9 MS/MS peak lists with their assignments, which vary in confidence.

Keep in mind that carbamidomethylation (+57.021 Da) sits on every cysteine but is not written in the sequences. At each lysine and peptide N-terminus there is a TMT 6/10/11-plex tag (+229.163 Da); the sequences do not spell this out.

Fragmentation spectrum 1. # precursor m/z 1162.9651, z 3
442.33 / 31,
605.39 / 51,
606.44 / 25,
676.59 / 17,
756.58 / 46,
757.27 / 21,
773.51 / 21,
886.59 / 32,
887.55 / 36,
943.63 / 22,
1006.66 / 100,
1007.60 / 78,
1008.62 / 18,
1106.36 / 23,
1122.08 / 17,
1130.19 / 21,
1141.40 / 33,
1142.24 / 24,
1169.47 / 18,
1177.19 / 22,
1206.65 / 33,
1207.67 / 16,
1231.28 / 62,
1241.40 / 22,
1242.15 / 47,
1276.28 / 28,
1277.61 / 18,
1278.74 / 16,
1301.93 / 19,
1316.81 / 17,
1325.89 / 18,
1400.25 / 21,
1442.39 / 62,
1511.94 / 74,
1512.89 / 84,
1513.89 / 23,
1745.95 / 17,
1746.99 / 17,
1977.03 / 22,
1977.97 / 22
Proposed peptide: VLYPALGPDGSALFDMVPHAAEPGYLVTK - 0.90
Explained peaks: y7 1006.66 | y12 isotope 1512.89 | y7 isotope 1007.60 | y12 1511.94 | b3 605.39 | y12++ 756.58 | y9 1206.65 | b20++ 1141.40 | b6 886.59 | b2 442.33 | b3 isotope 606.44 | b7 943.63 | b22++ 1241.40 | b5 773.51 | y10 1277.61 | b15 isotope 1746.99 | b15 1745.95 | y9 isotope 1207.67 | y10 isotope 1278.74

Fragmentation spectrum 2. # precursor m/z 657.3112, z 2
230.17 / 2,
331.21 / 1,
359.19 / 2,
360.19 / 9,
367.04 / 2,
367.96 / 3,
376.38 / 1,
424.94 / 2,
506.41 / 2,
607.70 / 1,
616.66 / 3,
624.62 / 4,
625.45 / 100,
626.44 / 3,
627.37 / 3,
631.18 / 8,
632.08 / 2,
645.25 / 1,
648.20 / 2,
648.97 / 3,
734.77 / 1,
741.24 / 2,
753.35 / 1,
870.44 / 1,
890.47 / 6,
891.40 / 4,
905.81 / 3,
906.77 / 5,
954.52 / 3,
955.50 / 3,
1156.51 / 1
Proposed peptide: EFWM[Oxidation]DANR - 0.90
Explained peaks: y3 360.19 | y7 955.50 | b5 954.52 | b1 359.19

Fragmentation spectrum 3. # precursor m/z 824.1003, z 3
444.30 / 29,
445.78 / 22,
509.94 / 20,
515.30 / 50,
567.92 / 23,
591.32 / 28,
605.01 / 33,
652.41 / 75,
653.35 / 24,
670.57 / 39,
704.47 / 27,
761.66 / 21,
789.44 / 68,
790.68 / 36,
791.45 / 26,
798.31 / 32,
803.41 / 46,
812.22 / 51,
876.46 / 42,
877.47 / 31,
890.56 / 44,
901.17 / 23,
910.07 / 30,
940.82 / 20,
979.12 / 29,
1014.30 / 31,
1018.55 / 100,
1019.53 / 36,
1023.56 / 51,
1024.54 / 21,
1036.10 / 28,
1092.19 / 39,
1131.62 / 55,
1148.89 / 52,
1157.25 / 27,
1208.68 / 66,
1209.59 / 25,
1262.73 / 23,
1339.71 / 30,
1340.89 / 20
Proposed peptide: VDFLGEAGIMGQFSHHNIIR - 0.99
Explained peaks: b8 1018.55 | y5 652.41 | y6 789.44 | y10 1208.68 | b9 1131.62 | b19++ 1148.89 | y8 1023.56 | y4 515.30 | b6 890.56 | y7 876.46 | y11++ 670.57 | b18++ 1092.19 | b8 isotope 1019.53 | y10++ 605.01 | b13++ 798.31 | y18++ 1014.30 | y11 1339.71 | b15++ 910.07 | b2 444.30 | b3 591.32 | b4 704.47 | y10 isotope 1209.59 | y5 isotope 653.35 | b15-H2O++ 901.17 | b10 1262.73 | b6++ 445.78 | y8 isotope 1024.54 | b8++ 509.94 | y17++ 940.82 | y11 isotope 1340.89

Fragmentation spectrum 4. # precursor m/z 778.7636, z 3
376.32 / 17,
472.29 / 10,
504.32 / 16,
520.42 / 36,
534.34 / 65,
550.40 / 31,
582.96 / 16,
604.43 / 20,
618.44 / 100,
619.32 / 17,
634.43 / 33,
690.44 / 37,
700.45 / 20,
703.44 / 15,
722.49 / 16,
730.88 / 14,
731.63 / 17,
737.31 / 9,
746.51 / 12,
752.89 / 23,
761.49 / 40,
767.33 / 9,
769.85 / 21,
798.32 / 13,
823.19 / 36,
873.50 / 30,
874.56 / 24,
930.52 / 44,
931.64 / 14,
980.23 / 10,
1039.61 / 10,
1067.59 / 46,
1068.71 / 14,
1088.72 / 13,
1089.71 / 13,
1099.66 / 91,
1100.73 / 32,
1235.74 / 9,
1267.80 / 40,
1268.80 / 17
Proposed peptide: LECAAVGHPAPQIAWQK - 0.99
Explained peaks: b10++ 618.44 | y7 1099.66 | b8++ 534.34 | b8 1067.59 | b7 930.52 | y4 761.49 | y9 1267.80 | y3 690.44 | b14++ 823.19 | y9++ 634.43 | y7 isotope 1100.73 | y7++ 550.40 | b6 873.50 | y5 874.56 | a3 604.43 | y11++ 731.63 | y1 376.32 | y9 isotope 1268.80 | b9++ 582.96 | y2 504.32 | b4 703.44 | b7 isotope 931.64 | b12++ 730.88 | b8 isotope 1068.71 | b16++ 980.23 | b2 472.29 | b10 1235.74

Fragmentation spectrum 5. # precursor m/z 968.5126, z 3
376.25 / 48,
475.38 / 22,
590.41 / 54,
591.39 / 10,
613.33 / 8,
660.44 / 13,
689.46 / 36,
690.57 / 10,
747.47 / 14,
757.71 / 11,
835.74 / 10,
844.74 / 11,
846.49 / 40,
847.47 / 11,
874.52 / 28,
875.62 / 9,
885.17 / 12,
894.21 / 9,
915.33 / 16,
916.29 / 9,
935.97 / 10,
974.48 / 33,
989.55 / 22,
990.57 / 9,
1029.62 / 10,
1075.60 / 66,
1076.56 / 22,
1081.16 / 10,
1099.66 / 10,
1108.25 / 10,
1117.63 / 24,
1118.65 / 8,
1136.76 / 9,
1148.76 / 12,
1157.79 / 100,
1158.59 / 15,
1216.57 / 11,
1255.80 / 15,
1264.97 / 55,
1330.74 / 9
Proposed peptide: TTDLSVQTPSADLEVQDGQVDVK - 0.99
Explained peaks: b20++ 1157.79 | b8 1075.60 | b22++ 1264.97 | y3 590.41 | y1 376.25 | b6 846.49 | y4 689.46 | b7 974.48 | y6 874.52 | y8 1117.63 | b8 isotope 1076.56 | y2 475.38 | y7 989.55 | y15++ 915.33 | b22-H2O++ 1255.80 | b5 747.47 | b4 660.44 | b15-H2O++ 885.17 | b20-H2O++ 1148.76 | y9 1216.57 | b14++ 844.74 | b6 isotope 847.47 | b19++ 1108.25 | y4 isotope 690.57 | y3 isotope 591.39 | y17++ 1029.62 | b15++ 894.21 | y6 isotope 875.62 | b11 1330.74 | y7 isotope 990.57 | y8 isotope 1118.65

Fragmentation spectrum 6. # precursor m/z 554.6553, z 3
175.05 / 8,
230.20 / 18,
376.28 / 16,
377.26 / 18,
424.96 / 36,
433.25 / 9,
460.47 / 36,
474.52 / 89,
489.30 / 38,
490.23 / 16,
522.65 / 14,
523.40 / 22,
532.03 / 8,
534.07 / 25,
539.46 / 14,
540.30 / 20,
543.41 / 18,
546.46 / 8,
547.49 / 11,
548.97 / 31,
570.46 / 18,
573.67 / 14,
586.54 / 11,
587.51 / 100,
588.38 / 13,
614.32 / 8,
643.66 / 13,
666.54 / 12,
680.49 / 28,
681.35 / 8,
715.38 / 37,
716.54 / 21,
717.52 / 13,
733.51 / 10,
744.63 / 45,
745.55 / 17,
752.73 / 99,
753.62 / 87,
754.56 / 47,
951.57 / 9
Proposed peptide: FNKVPEWQR - 0.99
Explained peaks: b6++ 587.51 | b4++ 474.52 | b8++ 744.63 | y3 489.30 | y5 715.38 | b3++ 424.96 | p-H2O+++ 548.97 | b7++ 680.49 | y5 isotope 716.54 | b1 377.26 | y3 isotope 490.23 | y8++ 643.66 | y7++ 586.54 | y1 175.05

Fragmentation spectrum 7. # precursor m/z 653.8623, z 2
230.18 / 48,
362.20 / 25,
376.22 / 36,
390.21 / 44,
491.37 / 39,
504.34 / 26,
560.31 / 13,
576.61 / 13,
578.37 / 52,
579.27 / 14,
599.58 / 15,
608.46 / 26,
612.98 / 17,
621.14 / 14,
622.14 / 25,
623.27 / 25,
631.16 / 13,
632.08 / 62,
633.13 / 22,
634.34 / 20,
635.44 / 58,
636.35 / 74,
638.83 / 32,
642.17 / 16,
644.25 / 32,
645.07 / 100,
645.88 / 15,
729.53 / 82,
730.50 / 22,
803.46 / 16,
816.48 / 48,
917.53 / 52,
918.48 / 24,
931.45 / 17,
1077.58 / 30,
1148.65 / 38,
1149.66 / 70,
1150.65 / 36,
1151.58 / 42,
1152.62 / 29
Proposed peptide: CTSPQQK - 0.99
Explained peaks: p-H2O++ 645.07 | y4 729.53 | b3 578.37 | y6 917.53 | y5 816.48 | b1 390.21 | b2 491.37 | y1 376.22 | y2 504.34 | a1 362.20 | y6 isotope 918.48 | y4 isotope 730.50 | b6 931.45 | b5 803.46 | b3 isotope 579.27 | b3-H2O 560.31

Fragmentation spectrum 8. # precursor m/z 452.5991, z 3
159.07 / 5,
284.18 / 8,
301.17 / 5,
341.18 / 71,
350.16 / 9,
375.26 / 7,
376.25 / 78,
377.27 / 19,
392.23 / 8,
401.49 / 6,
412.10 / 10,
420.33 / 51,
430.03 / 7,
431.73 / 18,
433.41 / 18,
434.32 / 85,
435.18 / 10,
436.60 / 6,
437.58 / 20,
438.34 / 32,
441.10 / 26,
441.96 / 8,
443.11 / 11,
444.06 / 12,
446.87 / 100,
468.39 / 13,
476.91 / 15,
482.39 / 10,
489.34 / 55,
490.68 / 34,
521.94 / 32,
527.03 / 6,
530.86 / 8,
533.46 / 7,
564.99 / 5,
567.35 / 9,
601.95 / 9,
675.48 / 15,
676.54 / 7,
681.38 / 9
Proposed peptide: AHENWLK - 0.99
Explained peaks: p-H2O+++ 446.87 | b5++ 434.32 | y1 376.25 | b4++ 341.18 | y2 489.34 | b2-H2O 420.33 | b6++ 490.68 | b2 438.34 | y1 isotope 377.27 | y3 675.48 | b3 567.35 | b4 681.38 | b3++ 284.18 | y3 isotope 676.54 | b1 301.17 | imm W 159.07

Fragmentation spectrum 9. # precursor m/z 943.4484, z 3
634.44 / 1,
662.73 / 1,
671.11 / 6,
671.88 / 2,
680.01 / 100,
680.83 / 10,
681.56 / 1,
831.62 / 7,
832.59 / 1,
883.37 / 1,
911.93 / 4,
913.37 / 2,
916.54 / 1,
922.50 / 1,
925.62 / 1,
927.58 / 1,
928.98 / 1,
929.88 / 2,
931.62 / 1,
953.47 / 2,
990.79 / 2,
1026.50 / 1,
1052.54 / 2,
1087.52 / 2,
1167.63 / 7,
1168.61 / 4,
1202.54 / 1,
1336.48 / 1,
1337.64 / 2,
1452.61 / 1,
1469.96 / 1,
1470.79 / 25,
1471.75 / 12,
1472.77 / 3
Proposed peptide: TCTTFIVDSTDPGGTLCQCGRPR - 0.60
Explained peaks: y12++ 680.01 | b11 1470.79 | b11 isotope 1471.75 | y15++ 831.62 | b8 1167.63 | y12-H2O++ 671.11 | b8 isotope 1168.61 | b6 953.47 | b7 1052.54

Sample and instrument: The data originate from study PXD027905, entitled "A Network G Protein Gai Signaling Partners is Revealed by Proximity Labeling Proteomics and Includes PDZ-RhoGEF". The sample was sourced from Homo sapiens. Cleaved with trypsin. For these measurements the instrument was Orbitrap Fusion and fragmentation was done by CID. Fragment masses are of low resolution, good to about 0.5 m/z.